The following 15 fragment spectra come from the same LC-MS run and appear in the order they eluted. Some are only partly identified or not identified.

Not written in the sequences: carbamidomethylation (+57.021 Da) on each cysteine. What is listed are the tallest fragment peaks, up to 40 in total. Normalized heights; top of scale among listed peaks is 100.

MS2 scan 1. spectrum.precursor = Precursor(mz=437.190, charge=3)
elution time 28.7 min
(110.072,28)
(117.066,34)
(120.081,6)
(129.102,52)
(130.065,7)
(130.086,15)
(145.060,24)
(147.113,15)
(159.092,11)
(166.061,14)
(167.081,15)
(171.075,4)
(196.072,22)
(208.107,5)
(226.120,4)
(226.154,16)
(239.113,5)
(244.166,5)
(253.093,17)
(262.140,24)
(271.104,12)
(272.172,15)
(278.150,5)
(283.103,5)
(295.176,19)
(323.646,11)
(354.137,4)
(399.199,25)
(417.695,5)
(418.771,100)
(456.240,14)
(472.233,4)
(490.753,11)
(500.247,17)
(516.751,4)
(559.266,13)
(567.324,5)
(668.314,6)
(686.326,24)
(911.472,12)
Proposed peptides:
* SGSS(ph)PKWTHDK - 95%
Explained intensity: 55% | Protein match: Bcl-2-associated transcription factor 1 (BCLAF1, Q9NYF8) | Taxon: Homo sapiens
Peak identities: 147.11 y1, 262.14 y2, 399.20 y3, 500.25 y4, 686.33 y5, 911.47 y7, 456.24 y7++, 145.06 b2, 129.10 y1-H2O, 130.09 y1-NH3, 668.31 y5-H2O, 490.75 y8-H3PO4++, 117.07 a2, 226.15 internal-PK, 239.11 internal-TH, 253.09 internal-HD, 110.07 immonium H, 159.09 immonium W

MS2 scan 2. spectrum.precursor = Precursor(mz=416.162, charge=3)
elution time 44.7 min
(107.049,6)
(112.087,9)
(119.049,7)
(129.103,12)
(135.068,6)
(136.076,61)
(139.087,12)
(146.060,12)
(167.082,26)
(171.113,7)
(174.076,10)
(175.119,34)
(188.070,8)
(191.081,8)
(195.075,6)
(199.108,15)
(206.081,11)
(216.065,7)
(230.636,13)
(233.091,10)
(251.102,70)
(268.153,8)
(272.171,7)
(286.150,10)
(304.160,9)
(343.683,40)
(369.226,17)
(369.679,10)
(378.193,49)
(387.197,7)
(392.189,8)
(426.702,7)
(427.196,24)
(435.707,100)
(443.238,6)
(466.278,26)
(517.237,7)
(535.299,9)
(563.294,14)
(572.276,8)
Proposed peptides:
* DYDS(ph)PERER - 98%
Explained intensity: 58% | Protein match: RNA-binding protein 5 (RBM5, P52756) | Taxon: Homo sapiens
Peak identities: 175.12 y1, 304.16 y2, 230.64 y3++, 343.68 y5++, 286.15 y2-H2O, 443.24 y3-NH3, 572.28 y4-NH3, 378.19 y6-H3PO4++, 435.71 y7-H3PO4++, 517.24 y8-H3PO4++, 251.10 a2, 112.09 immonium R-NH3, 136.08 immonium Y

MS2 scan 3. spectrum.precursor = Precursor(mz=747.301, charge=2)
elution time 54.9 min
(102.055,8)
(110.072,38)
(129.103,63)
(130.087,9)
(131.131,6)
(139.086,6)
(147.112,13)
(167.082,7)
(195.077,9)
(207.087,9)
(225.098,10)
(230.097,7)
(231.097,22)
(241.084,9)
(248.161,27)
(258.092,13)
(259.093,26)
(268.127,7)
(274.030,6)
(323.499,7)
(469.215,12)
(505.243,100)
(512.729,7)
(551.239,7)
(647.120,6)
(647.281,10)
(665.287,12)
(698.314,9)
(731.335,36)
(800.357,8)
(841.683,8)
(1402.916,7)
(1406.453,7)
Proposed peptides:
* EELSHS(ph)PEPCTK - 98%
Explained intensity: 82% | Protein match: Lysine-specific demethylase 5C (KDM5C, P41229) | Taxon: Homo sapiens
Peak identities: 147.11 y1, 248.16 y2, 505.24 y4, 731.34 y6, 259.09 b2, 129.10 y1-H2O, 130.09 y1-NH3, 800.36 y7-H3PO4, 469.22 y8-H3PO4++, 512.73 y9-H3PO4++, 241.08 b2-H2O, 665.29 b6-H3PO4, 102.06 a1, 231.10 a2, 698.31 precursor-H3PO4++, 207.09 internal-SH-H2O, 225.10 internal-SH, 230.10 internal-PC-CO, 258.09 internal-PC, 110.07 immonium H

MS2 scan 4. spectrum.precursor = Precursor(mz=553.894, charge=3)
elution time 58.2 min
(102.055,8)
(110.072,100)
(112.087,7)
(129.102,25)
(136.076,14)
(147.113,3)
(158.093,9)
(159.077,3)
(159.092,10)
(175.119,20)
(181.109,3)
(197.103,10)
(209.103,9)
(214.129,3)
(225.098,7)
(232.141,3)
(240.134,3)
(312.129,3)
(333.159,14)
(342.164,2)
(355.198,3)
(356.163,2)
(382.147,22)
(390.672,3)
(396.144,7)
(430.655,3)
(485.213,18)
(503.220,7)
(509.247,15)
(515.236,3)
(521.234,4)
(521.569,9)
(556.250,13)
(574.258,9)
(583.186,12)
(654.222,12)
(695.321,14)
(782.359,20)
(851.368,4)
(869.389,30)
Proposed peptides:
* GRS(ph)SDAHSSWYNGR - 60%
* GRSS(ph)DAHSSWYNGR - 35%
Protein match: RNA-binding motif protein, X-linked 2 (RBMX2, Q9Y388) | Taxon: Homo sapiens
Peak identities, assuming the first: 175.12 y1, 232.14 y2, 509.25 y4, 695.32 y5, 782.36 y6, 869.39 y7, 214.13 b2, 583.19 b5, 654.22 b6, 396.14 b7++, 158.09 y1-NH3, 851.37 y7-H2O, 197.10 b2-NH3, 485.21 b5-H3PO4, 556.25 b6-H3PO4, 390.67 b8-H3PO4++, 430.66 b8-H2O++, 521.23 precursor-H3PO4+++, 181.11 internal-AH-CO, 209.10 internal-AH, 225.10 internal-HS, 312.13 internal-HSS, 110.07 immonium H, 112.09 immonium R-NH3, 136.08 immonium Y, 159.09 immonium W

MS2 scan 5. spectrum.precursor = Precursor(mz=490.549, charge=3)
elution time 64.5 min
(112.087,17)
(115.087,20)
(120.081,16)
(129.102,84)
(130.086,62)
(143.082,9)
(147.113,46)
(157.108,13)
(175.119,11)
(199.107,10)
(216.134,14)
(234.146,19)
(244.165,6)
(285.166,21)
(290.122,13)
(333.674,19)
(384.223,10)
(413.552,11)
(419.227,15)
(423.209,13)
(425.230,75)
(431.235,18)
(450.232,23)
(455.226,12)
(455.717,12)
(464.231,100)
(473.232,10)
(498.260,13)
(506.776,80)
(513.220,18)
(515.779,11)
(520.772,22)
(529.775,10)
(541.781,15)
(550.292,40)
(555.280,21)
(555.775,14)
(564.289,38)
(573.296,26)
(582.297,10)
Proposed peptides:
* RQS(ph)S(ph)SRFNLSK - 30%
* RQS(ph)SS(ph)RFNLSK - 25%
* RQSS(ph)S(ph)RFNLSK - 20%
Peak identities, assuming the first: 147.11 y1, 234.15 y2, 285.17 b2, 129.10 y1-H2O, 130.09 y1-NH3, 216.13 y2-H2O, 513.22 b8-H3PO4++, 112.09 immonium R-NH3, 120.08 immonium F

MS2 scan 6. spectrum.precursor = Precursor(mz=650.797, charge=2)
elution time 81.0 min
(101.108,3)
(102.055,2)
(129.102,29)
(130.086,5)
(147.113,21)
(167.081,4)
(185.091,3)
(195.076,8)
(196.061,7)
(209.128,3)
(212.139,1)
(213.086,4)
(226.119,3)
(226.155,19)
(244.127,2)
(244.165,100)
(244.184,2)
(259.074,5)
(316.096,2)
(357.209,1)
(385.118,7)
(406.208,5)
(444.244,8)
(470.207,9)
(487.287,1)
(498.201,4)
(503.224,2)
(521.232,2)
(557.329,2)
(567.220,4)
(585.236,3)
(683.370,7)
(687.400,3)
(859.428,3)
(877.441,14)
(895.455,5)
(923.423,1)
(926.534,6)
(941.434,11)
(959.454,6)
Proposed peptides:
* EM(ox)GS(ph)LSIKDPK - 90%
* EM(ox)GSLS(ph)IKDPK - 5%
Explained intensity: 66% | Protein match: Serine/threonine-protein kinase 10 (STK10, O94804) | Taxon: Homo sapiens
Peak identities, assuming the first: 147.11 y1, 244.17 y2, 487.29 y4, 687.40 y6, 129.10 y1-H2O, 130.09 y1-NH3, 226.16 y2-H2O, 926.53 y9-H3PO4, 213.09 b2-CH4SO, 259.07 b2-H2O, 316.10 b3-H2O, 959.45 b9-H3PO4, 102.06 a1, 244.13 internal-KD, 444.24 internal-SIKD, 101.11 immonium K

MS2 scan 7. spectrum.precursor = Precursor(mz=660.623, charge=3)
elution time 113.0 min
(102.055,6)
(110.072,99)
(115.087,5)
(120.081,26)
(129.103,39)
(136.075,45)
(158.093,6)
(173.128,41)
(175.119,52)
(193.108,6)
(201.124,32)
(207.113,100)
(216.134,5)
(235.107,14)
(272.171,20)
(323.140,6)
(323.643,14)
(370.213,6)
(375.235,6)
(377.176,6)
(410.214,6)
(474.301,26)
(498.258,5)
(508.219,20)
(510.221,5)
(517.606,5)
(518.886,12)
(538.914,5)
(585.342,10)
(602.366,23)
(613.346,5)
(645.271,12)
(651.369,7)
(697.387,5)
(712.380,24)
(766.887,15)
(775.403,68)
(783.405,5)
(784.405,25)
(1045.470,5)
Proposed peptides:
* SFGS(ph)PNRAYT(ph)HQVVTR - 55%
* S(ph)FGSPNRAYT(ph)HQVVTR - 30%
Protein match: Cyclin-dependent kinase 7 (CDK7, P50613) | Taxon: Homo sapiens
Peak identities, assuming the first: 175.12 y1, 375.24 y3, 474.30 y4, 602.37 y5, 370.21 y6++, 235.11 b2, 158.09 y1-NH3, 585.34 y5-NH3, 712.38 y12-H3PO4++, 207.11 a2, 173.13 internal-VT-CO, 201.12 internal-VT, 110.07 immonium H, 120.08 immonium F, 136.08 immonium Y

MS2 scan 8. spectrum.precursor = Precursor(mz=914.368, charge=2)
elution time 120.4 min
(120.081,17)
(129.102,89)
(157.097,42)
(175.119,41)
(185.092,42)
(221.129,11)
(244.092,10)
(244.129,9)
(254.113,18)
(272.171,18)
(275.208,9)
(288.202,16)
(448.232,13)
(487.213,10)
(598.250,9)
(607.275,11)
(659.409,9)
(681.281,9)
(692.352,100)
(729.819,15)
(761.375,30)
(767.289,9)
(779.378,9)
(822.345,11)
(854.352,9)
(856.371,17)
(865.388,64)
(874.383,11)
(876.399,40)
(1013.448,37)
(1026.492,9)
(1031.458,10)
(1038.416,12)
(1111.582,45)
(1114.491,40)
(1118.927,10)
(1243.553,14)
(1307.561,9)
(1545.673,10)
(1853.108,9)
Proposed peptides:
* SPSSQETHDS(ph)PFCLR - 90%
Explained intensity: 65% | Protein match: DEP domain-containing mTOR-interacting protein (DEPTOR, Q8TB45) | Taxon: Homo sapiens
Peak identities: 175.12 y1, 288.20 y2, 448.23 y3, 692.35 y5, 185.09 b2, 487.21 b5, 854.35 b8, 761.38 y6-H3PO4, 876.40 y7-H3PO4, 1013.45 y8-H3PO4, 1114.49 y9-H3PO4, 1243.55 y10-H3PO4, 729.82 y12-H3PO4++, 1545.67 y13-H3PO4, 254.11 b3-H2O, 598.25 b6-H2O, 1038.42 b10-H3PO4, 157.10 a2, 244.13 a3, 865.39 precursor-H3PO4++, 120.08 immonium F

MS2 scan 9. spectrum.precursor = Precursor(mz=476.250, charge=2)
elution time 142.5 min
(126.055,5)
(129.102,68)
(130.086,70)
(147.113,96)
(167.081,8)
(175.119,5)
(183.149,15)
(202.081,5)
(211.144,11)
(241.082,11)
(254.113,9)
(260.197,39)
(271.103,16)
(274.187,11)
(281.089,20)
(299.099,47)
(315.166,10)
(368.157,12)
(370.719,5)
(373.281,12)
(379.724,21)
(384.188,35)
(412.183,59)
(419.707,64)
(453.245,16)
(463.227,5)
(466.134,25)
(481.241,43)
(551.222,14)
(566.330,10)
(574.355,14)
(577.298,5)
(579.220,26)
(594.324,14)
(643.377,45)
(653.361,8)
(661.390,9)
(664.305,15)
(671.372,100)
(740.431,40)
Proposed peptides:
* LPS(ph)SNLLK - 95%
* LPSS(ph)NLLK - 5%
Explained intensity: 59% | Protein match: Starch-binding domain-containing protein 1 (STBD1, O95210) | Taxon: Homo sapiens
Peak identities, assuming the first: 147.11 y1, 260.20 y2, 373.28 y3, 574.36 y5, 419.71 y7++, 211.14 b2, 579.22 b5, 129.10 y1-H2O, 130.09 y1-NH3, 643.38 y6-H3PO4, 740.43 y7-H3PO4, 370.72 y7-H3PO4++, 481.24 b5-H3PO4, 594.32 b6-H3PO4, 183.15 a2, 551.22 a5, 202.08 internal-SN, 315.17 internal-SNL, 466.13 internal-PS(ph)SN

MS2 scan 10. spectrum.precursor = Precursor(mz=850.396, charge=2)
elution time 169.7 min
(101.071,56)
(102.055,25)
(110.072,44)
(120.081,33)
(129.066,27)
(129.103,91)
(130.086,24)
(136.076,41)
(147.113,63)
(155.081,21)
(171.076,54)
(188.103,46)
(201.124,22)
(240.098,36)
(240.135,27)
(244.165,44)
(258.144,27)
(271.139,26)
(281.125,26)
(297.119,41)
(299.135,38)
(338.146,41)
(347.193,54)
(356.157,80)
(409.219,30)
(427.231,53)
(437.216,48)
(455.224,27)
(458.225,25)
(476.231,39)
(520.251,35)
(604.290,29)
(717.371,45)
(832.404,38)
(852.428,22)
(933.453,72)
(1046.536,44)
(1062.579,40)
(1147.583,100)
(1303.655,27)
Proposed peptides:
* ST(ph)QGVTLTDLQEAEK - 60%
* S(ph)TQGVTLTDLQEAEK - 40%
Protein match: Protein phosphatase 1 regulatory subunit 12A (PPP1R12A, O14974) | Taxon: Homo sapiens
Peak identities, assuming the first: 147.11 y1, 347.19 y3, 476.23 y4, 604.29 y5, 717.37 y6, 832.40 y7, 933.45 y8, 1046.54 y9, 1147.58 y10, 129.10 y1-H2O, 130.09 y1-NH3, 258.14 y2-H2O, 458.23 y4-H2O, 171.08 b2-H3PO4, 299.14 b3-H3PO4, 356.16 b4-H3PO4, 455.22 b5-H3PO4, 201.12 internal-VT, 101.07 immonium Q, 102.06 immonium E

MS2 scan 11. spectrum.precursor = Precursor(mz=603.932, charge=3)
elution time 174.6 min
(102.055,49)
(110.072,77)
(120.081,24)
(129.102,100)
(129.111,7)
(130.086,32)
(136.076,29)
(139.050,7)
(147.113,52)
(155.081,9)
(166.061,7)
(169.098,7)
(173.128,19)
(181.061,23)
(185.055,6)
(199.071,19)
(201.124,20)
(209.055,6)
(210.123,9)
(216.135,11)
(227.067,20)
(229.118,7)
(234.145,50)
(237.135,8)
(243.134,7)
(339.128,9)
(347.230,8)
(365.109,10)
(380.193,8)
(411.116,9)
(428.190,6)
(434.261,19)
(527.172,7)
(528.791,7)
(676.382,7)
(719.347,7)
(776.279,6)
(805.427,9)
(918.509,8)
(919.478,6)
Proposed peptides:
* EDS(ph)DEVHLEELSLSK - 99%
Explained intensity: 70% | Protein match: Lymphocyte-specific protein 1 (LSP1, P33241) | Taxon: Homo sapiens
Peak identities: 147.11 y1, 234.15 y2, 347.23 y3, 434.26 y4, 676.38 y6, 805.43 y7, 918.51 y8, 129.10 y1-H2O, 130.09 y1-NH3, 216.14 y2-H2O, 227.07 b2-H2O, 102.06 a1, 173.13 internal-LS-CO, 201.12 internal-LS, 229.12 internal-EV, 237.14 internal-VH, 243.13 internal-LE, 380.19 internal-HLE, 110.07 immonium H

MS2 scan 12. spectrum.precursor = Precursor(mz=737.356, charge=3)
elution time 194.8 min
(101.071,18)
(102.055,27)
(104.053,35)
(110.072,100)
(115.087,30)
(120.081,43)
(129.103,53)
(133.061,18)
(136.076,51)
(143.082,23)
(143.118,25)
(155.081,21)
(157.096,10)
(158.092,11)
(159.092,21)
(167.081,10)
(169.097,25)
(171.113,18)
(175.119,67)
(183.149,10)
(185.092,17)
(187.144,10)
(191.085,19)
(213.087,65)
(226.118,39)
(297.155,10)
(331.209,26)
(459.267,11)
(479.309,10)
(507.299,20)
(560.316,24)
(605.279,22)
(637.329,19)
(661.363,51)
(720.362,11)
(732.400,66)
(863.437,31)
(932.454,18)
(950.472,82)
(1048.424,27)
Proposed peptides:
* AVGS(ph)PATATPDLVSMATTQGVR - 65%
* AVGSPATAT(ph)PDLVSMATTQGVR - 25%
* AVGSPAT(ph)ATPDLVSMATTQGVR - 10%
Protein match: E1A-binding protein p400 (EP400, Q96L91) | Taxon: Homo sapiens
Peak identities, assuming the first: 175.12 y1, 331.21 y3, 459.27 y4, 560.32 y5, 661.36 y6, 732.40 y7, 863.44 y8, 950.47 y9, 171.11 b2, 158.09 y1-NH3, 932.45 y9-H2O, 297.16 b4-H3PO4, 637.33 b8-H3PO4, 143.12 a2, 129.10 internal-VG-CO, 157.10 internal-VG, 169.10 internal-PA, 185.09 internal-PD-CO, 213.09 internal-PD, 101.07 immonium Q, 104.05 immonium M

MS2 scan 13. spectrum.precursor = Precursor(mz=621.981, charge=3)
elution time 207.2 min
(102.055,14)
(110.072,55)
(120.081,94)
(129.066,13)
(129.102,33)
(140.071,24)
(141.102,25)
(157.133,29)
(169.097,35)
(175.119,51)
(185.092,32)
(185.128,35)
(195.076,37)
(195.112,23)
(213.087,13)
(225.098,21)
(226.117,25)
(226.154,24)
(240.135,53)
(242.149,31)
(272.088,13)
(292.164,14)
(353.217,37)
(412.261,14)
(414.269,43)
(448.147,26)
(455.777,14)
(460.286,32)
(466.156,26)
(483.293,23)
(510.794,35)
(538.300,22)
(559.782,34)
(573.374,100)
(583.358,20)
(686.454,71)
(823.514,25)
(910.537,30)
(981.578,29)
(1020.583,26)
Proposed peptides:
* ETS(ph)SDVALASHILTALR - 40%
* ETSS(ph)DVALASHILTALR - 40%
* ET(ph)SSDVALASHILTALR - 20%
Protein match: DNA fragmentation factor subunit alpha (DFFA, O00273) | Taxon: Homo sapiens
Peak identities, assuming the first: 175.12 y1, 460.29 y4, 573.37 y5, 686.45 y6, 823.51 y7, 412.26 y7++, 910.54 y8, 455.78 y8++, 981.58 y9, 583.36 y11++, 213.09 b2-H2O, 102.06 a1, 110.07 immonium H

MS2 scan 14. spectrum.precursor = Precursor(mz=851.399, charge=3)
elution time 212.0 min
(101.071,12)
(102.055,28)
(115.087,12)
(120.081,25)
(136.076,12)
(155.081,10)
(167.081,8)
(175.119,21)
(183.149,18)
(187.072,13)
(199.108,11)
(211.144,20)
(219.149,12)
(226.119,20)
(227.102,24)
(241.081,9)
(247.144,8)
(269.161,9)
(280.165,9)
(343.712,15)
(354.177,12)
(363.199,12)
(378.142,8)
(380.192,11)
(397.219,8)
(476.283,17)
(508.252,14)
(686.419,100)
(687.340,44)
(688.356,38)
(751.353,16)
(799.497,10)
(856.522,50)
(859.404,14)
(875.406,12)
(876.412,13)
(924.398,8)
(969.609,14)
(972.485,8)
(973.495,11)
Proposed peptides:
* VFPEPTES(ph)GDEGEELGLPLLSTR - 55%
* VFPEPT(ph)ESGDEGEELGLPLLSTR - 35%
Protein match: Telomerase Cajal body protein 1 (WRAP53, Q9BUR4) | Taxon: Homo sapiens
Peak identities, assuming the first: 175.12 y1, 363.20 y3, 476.28 y4, 686.42 y6, 343.71 y6++, 799.50 y7, 856.52 y8, 969.61 y9, 247.14 b2, 219.15 a2, 102.06 immonium E, 120.08 immonium F

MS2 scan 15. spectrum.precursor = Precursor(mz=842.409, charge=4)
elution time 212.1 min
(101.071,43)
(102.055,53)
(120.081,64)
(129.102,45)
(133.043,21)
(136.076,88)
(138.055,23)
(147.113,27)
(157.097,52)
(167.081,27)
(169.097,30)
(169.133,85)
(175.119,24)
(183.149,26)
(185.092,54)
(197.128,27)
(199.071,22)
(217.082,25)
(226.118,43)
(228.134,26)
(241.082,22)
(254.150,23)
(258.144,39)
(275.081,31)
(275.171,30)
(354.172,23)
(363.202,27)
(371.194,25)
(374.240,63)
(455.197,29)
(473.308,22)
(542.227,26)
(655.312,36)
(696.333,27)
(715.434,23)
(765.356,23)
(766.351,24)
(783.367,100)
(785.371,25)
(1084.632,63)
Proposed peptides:
* SPPMELQPPVS(ph)PQQSECNPVGALQELVVQK - 75%
* SPPMELQPPVSPQQS(ph)ECNPVGALQELVVQK - 15%
Protein match: RISC-loading complex subunit TARBP2 (TARBP2, Q15633) | Taxon: Homo sapiens
Peak identities, assuming the first: 147.11 y1, 275.17 y2, 374.24 y3, 473.31 y4, 715.43 y6, 1084.63 y10, 185.09 b2, 542.23 b5, 655.31 b6, 783.37 b7, 129.10 y1-H2O, 258.14 y2-NH3, 167.08 b2-H2O, 765.36 b7-H2O, 157.10 a2, 254.15 a3, 169.13 internal-PV-CO, 197.13 internal-PV, 199.07 internal-SE-H2O, 217.08 internal-SE, 226.12 internal-QP, 228.13 internal-VQ, 275.08 internal-CN, 371.19 internal-ELQ, 455.20 internal-PPME, 696.33 internal-PPMELQ, 101.07 immonium Q, 102.06 immonium E, 133.04 immonium C(cam)

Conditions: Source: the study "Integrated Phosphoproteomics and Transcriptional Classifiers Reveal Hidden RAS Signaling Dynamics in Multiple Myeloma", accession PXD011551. Organism: Homo sapiens. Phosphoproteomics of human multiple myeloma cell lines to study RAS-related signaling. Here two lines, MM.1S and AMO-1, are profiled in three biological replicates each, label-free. Sample details: health: multiple myeloma; strain: MM.1S; extract: phosphopeptide enrichment (Fe3+-IMAC). Protease for the digest: trypsin. These are HCD spectra acquired on Q Exactive Plus.